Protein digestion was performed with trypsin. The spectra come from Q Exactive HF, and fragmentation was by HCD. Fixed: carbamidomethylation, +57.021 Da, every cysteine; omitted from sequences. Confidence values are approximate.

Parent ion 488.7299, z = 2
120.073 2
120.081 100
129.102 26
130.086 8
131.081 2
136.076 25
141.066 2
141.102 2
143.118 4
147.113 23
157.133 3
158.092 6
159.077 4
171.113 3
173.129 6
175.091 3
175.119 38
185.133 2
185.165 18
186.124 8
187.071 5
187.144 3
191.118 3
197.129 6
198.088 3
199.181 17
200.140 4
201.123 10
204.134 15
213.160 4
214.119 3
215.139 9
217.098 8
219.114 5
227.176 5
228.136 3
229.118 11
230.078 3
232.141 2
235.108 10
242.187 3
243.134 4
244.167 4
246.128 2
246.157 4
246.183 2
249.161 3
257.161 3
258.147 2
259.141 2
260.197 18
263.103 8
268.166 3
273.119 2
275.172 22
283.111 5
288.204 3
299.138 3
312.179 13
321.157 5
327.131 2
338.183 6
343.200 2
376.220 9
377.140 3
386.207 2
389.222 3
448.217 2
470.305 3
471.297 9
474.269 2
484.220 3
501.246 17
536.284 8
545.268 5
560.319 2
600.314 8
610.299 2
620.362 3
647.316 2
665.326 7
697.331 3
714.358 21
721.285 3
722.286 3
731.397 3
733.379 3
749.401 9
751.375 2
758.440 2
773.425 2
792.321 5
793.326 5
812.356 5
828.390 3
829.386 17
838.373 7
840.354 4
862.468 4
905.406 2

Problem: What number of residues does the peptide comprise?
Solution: Residue count: 7.

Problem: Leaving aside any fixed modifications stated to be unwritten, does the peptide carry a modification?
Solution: Nope.

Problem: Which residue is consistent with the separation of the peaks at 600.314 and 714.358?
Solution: A difference of 114.044 is observed; it matches asparagine (N), residue mass 114.043.

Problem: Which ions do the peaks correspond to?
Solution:
mz,ion
175.119,y1
338.183,y2
501.246,y3
600.314,y4
714.358,y5
829.386,y6
263.103,b2
158.092,y1-NH3
321.157,y2-NH3
484.220,y3-NH3
697.331,y5-NH3
812.356,y6-NH3
235.108,a2
120.081,immonium F
136.076,immonium Y

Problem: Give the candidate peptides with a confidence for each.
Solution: FDNVYYR, probability 0.99

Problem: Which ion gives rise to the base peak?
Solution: m/z 120.081 is identified as immonium F, representing the immonium ion of phenylalanine.

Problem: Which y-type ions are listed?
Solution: y1, y2, y3, y4, y5 and y6.

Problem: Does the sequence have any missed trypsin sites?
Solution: No missed sites.